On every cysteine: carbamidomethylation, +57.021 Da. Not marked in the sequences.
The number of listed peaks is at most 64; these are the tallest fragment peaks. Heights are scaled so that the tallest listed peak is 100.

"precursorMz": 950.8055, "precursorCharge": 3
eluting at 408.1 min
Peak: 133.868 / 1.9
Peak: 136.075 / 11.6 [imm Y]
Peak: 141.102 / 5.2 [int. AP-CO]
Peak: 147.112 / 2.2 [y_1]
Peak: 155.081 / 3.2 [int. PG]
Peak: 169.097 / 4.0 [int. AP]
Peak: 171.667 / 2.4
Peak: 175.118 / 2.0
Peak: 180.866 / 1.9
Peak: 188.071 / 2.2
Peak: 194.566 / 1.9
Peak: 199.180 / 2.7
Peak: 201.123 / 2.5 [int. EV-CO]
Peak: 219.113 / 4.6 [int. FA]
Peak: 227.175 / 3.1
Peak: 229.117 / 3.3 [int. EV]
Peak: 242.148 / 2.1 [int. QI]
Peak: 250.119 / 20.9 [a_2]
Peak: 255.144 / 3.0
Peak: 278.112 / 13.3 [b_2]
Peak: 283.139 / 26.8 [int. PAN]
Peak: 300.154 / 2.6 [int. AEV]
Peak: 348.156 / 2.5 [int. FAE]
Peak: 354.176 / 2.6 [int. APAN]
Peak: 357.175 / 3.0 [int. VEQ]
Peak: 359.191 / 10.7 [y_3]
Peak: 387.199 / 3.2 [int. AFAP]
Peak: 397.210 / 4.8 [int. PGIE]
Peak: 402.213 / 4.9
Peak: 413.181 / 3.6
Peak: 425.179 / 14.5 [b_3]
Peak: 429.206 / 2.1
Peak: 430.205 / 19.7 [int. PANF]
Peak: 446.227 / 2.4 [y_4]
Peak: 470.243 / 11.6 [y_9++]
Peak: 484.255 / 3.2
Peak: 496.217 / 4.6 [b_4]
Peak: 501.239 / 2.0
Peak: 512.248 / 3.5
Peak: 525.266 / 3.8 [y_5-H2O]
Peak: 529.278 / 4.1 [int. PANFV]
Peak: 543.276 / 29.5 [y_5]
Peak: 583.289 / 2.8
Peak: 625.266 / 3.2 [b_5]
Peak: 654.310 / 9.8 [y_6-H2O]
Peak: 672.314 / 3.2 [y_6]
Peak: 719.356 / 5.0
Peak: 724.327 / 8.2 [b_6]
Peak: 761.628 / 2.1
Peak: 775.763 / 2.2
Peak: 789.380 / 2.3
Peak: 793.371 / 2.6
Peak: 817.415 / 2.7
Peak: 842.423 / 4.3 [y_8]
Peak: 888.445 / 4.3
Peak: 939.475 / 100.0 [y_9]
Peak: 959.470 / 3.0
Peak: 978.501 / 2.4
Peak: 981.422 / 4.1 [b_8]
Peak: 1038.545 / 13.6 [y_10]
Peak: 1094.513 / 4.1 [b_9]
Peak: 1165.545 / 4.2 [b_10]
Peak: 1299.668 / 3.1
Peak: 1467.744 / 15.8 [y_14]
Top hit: NYFAEVEQIAFAPANFVPGIEPSPDK (confidence 0.99)
Modified residues: none | Formula: C133H192N30O40 | Theoretical neutral mass: 2849.3912 Da | Precursor error: +1.2 ppm | Bond coverage: 17 of 25 | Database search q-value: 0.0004 | Protein match: Catalase (TRIADDRAFT_63434, B3SC13) | Measured neutral mass: 2849.395 Da | Order not shown by the fragments: N1-Y2, E7-Q8, F11-A12, P13-F16, G19-I20, P24-D25

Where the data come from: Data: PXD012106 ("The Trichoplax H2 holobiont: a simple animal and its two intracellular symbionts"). Species of origin: Trichoplax sp. H2. Experimental condition: material: whole animals. Cleavage enzyme: trypsin. The instrument was Q Exactive, and the fragmentation method was HCD.